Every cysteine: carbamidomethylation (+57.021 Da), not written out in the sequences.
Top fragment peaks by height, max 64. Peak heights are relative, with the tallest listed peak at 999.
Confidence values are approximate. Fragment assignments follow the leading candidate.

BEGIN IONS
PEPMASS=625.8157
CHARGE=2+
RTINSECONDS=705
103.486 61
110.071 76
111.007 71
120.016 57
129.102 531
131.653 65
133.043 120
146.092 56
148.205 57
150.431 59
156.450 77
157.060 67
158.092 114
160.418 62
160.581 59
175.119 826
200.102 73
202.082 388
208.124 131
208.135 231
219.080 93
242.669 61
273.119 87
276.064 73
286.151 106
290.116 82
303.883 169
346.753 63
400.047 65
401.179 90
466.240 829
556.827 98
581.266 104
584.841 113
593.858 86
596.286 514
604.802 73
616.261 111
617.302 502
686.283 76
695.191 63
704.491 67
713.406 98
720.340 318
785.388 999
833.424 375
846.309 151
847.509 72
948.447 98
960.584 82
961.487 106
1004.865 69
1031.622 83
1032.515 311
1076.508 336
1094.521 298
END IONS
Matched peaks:
175.119: y1 +R
466.240: y3 +YQ
581.266: y4 +D
202.082: b2 +SN
273.119: b3 +A
401.179: b4 +Q
785.388: b7 +IRD
948.447: b8 +Y
1076.508: b9 +Q
158.092: y1-17
286.151: y2-17
720.340: y5-17
833.424: y6-17
961.487: y7-17
1032.515: y8-17
617.302: precursor-17^2
200.102: internal-AQ
Proposed peptide: SNAQIRDYQR, 0.99
Modified residues: none | Calculated mass: 1249.6163 Da | Precursor error: +0.4 ppm | Species: Homo sapiens

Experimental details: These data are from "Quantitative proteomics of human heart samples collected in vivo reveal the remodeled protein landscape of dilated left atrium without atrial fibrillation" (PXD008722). The sample was obtained from Homo sapiens. Tissue homogenized, TCA precipitated, reduced/alkylated, Lys-C/trypsin in-solution digest, C18 SepPak desalting, high-pH reversed-phase prefractionation into 12 fractions; nano-LC C18 1 h gradient, Q Exactive HF, positive ESI, data-dependent Top12 HCD. Peptides were produced with trypsin as the protease. The fragments were produced by HCD.